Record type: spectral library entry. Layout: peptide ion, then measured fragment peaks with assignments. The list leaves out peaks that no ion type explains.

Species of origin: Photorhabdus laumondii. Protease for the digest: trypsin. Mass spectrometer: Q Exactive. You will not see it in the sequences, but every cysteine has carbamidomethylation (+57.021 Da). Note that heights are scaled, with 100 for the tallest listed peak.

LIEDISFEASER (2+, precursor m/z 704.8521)
pic 102.056 / 4 = Imm-E
pic 120.081 / 11 = Imm-F
pic 175.119 / 14 = y1
pic 199.181 / 100 = a2
pic 201.124 / 6 = int. IS
pic 215.140 / 5 = int. IE-CO
pic 227.176 / 39 = b2
pic 229.118 / 3 = int. DI
pic 243.133 / 5 = int. IE
pic 245.077 / 9 = int. ED
pic 356.220 / 4 = b3
pic 358.161 / 16 = int. IED
pic 391.196 / 6 = y3
pic 462.232 / 12 = y4
pic 471.246 / 21 = b4
pic 591.273 / 13 = y5
pic 738.343 / 22 = y6
pic 825.374 / 73 = y7
pic 938.459 / 23 = y8
pic 1053.486 / 31 = y9
pic 1164.516 / 7 = y10-H2O
pic 1165.534 / 6 = y10-H2O iso1
pic 1182.529 / 72 = y10
pic 1295.612 / 3 = y11
Probability correct: 0.99

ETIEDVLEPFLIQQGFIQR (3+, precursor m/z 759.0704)
pic 175.119 / 25 = y1
pic 213.087 / 15 = b2-H2O
pic 213.160 / 9 = int. VL
pic 217.134 / 26 = int. PF-CO
pic 231.098 / 10 = b2
pic 242.150 / 12 = int. IQ
pic 243.134 / 14 = int. IE
pic 245.129 / 28 = int. PF
pic 303.178 / 22 = y2
pic 326.171 / 16 = b3-H2O
pic 358.162 / 11 = int. IED
pic 358.213 / 28 = int. PFL
pic 416.261 / 23 = y3
pic 563.332 / 15 = y4
pic 570.239 / 18 = b5-H2O
pic 588.249 / 10 = b5
pic 620.352 / 86 = y5
pic 669.308 / 27 = b6-H2O
pic 673.883 / 20 = y11++
pic 687.320 / 19 = b6
pic 731.387 / 11 = y6-NH3
pic 748.411 / 71 = y6
pic 782.391 / 33 = b7-H2O
pic 800.407 / 14 = b7
pic 859.442 / 29 = y7-NH3
pic 876.470 / 100 = y7
pic 911.436 / 16 = b8-H2O
pic 929.447 / 30 = b8
pic 989.553 / 62 = y8
pic 1102.638 / 23 = y9
pic 1173.575 / 24 = b10
pic 1346.761 / 22 = y11
Probability correct: 0.99

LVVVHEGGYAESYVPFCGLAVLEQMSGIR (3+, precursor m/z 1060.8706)
pic 245.129 / 11 = int. PF
pic 345.225 / 16 = y3
pic 405.160 / 17 = int. PFC
pic 432.260 / 13 = y4
pic 462.181 / 8 = int. PFCG
pic 563.298 / 9 = y5
pic 575.264 / 15 = int. PFCGL
pic 612.307 / 16 = b12-H2O++
pic 621.313 / 9 = b12++
pic 646.302 / 24 = int. PFCGLA
pic 691.357 / 19 = y6
pic 820.400 / 33 = y7
pic 839.428 / 30 = y15++
pic 888.963 / 7 = y16++
pic 933.485 / 53 = y8
pic 954.505 / 16 = b9
pic 1025.540 / 12 = b10
pic 1032.557 / 49 = y9
pic 1103.591 / 46 = y10
pic 1154.587 / 16 = b11
pic 1216.684 / 8 = y11
pic 1223.609 / 27 = b12-H2O
pic 1241.624 / 20 = b12
pic 1273.696 / 28 = y12
pic 1386.677 / 21 = b13-H2O
pic 1404.682 / 29 = b13
pic 1433.727 / 19 = y13
pic 1503.751 / 81 = b14
pic 1580.805 / 8 = y14
pic 1677.853 / 100 = y15
Probability correct: 0.99

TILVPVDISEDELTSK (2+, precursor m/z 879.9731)
pic 129.103 / 3 = y1-H2O
pic 147.113 / 2 = y1
pic 173.129 / 2 = int. IS-CO
pic 185.165 / 10 = int. LV-CO
pic 187.144 / 33 = a2
pic 197.129 / 6 = b2-H2O
pic 201.124 / 2 = int. IS
pic 213.160 / 4 = int. LV
pic 215.139 / 82 = b2
pic 227.176 / 2 = int. IL
pic 234.145 / 2 = y2
pic 296.198 / 4 = int. VPV
pic 310.213 / 2 = b3-H2O
pic 312.156 / 7 = int. PVD
pic 328.224 / 100 = b3
pic 335.193 / 3 = y3
pic 399.297 / 8 = a4
pic 409.281 / 2 = b4-H2O
pic 415.220 / 2 = int. VDIS
pic 425.241 / 4 = int. PVDI
pic 427.292 / 11 = b4
pic 448.276 / 2 = y4
pic 512.272 / 2 = int. PVDIS
pic 577.320 / 5 = y5
pic 657.823 / 1 = y12-H2O++
pic 666.831 / 24 = y12++
pic 692.347 / 4 = y6
pic 716.365 / 5 = y13++
pic 821.389 / 3 = y7
pic 908.421 / 12 = y8
pic 1021.507 / 7 = y9
pic 1136.533 / 13 = y10
pic 1235.605 / 4 = y11
pic 1314.646 / 4 = y12-H2O
pic 1332.656 / 99 = y12
pic 1431.724 / 7 = y13
pic 1544.810 / 4 = y14
Probability correct: 0.99